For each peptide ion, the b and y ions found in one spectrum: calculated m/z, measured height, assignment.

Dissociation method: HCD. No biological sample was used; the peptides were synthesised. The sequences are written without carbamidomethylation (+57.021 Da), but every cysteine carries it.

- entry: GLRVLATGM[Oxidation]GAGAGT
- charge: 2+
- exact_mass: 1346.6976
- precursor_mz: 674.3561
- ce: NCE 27
mz | Int. | Ion
----- | ----- | -----
120.066 | 12 | y1
171.113 | 1 | b2
177.087 | 38 | y2
248.124 | 6 | y3
305.146 | 21 | y4
327.214 | 20 | b3
376.183 | 8 | y5
384.740 | 1 | b8^2+
426.282 | 13 | b4
433.204 | 18 | y6
458.258 | 13 | b9^2+
486.768 | 45 | b10^2+
522.287 | 37 | b11^2+
539.366 | 76 | b5
550.798 | 100 | b12^2+
580.240 | 3 | y7
586.316 | 46 | b13^2+
610.404 | 71 | b6
614.827 | 24 | b14^2+
637.261 | 19 | y8
711.451 | 46 | b7
738.309 | 17 | y9
768.473 | 20 | b8
809.346 | 13 | y10
915.508 | 39 | b9
922.430 | 3 | y11
972.530 | 19 | b10
1021.498 | 2 | y12
1043.567 | 67 | b11
1100.588 | 37 | b12
1171.625 | 34 | b13
1177.599 | 2 | y13
1228.647 | 4 | b14
$$$$

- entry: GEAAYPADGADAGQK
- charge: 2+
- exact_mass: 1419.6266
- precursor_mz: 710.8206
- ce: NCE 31
mz | Int. | Ion
----- | ----- | -----
147.113 | 4 | y1
187.071 | 14 | b2
258.108 | 37 | b3
329.146 | 26 | b4
332.193 | 3 | y3
403.230 | 10 | y4
465.220 | 24 | y10^2+
492.209 | 7 | b5
518.257 | 4 | y5
546.751 | 9 | y11^2+
589.262 | 3 | b6
646.315 | 12 | y7
761.342 | 10 | y8
832.380 | 8 | y9
929.432 | 100 | y10
1092.496 | 13 | y11
1163.533 | 3 | y12
$$$$

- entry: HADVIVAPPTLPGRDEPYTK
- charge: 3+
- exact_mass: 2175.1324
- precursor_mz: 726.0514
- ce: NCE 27
mz | Int. | Ion
----- | ----- | -----
147.113 | 9 | y1
209.103 | 49 | b2
248.160 | 10 | y2
318.179 | 3 | b6^2+
324.130 | 17 | b3
353.698 | 2 | b7^2+
411.224 | 2 | y3
423.199 | 31 | b4
508.277 | 18 | y4
531.764 | 12 | y9^2+
536.283 | 29 | b5
588.306 | 8 | y10^2+
635.351 | 19 | b6
638.830 | 2 | y11^2+
687.357 | 4 | y12^2+
706.388 | 47 | b7
735.883 | 100 | y13^2+
770.418 | 6 | b15^2+
771.402 | 37 | y14^2+
820.936 | 29 | y15^2+
834.939 | 8 | b16^2+
877.478 | 32 | y16^2+
927.012 | 14 | y17^2+
964.997 | 3 | b18^2+
984.525 | 38 | y18^2+
1001.541 | 3 | b10
1015.521 | 4 | b19^2+
1020.044 | 12 | y19^2+
1062.521 | 18 | y9
1114.625 | 2 | b11
1175.605 | 3 | y10
1276.653 | 3 | y11
1373.706 | 9 | y12
1470.759 | 18 | y13
1541.796 | 5 | y14
1640.864 | 2 | y15
$$$$

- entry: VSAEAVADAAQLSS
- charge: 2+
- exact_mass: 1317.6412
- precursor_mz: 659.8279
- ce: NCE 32
mz | Int. | Ion
----- | ----- | -----
106.050 | 20 | y1
187.108 | 26 | b2
193.082 | 100 | y2
258.145 | 22 | b3
306.166 | 17 | y3
387.187 | 30 | b4
434.225 | 13 | y4
458.225 | 100 | b5
505.262 | 7 | y5
557.293 | 47 | b6
628.330 | 30 | b7
743.357 | 44 | b8
814.394 | 69 | b9
885.431 | 33 | b10
1013.490 | 25 | b11
$$$$

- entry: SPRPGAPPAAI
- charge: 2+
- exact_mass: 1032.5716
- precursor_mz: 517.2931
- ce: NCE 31
mz | Int. | Ion
----- | ----- | -----
132.102 | 26 | y1
185.092 | 1 | b2
203.139 | 32 | y2
283.656 | 3 | b6^2+
332.182 | 77 | b7^2+
341.193 | 8 | b3
371.229 | 8 | y4
380.709 | 55 | b8^2+
416.227 | 46 | b9^2+
438.246 | 6 | b4
451.746 | 27 | b10^2+
468.282 | 41 | y5
495.267 | 2 | b5
539.319 | 4 | y6
566.305 | 100 | b6
663.357 | 12 | b7
693.393 | 2 | y8
760.410 | 1 | b8
831.447 | 68 | b9
849.494 | 2 | y9
902.484 | 41 | b10
$$$$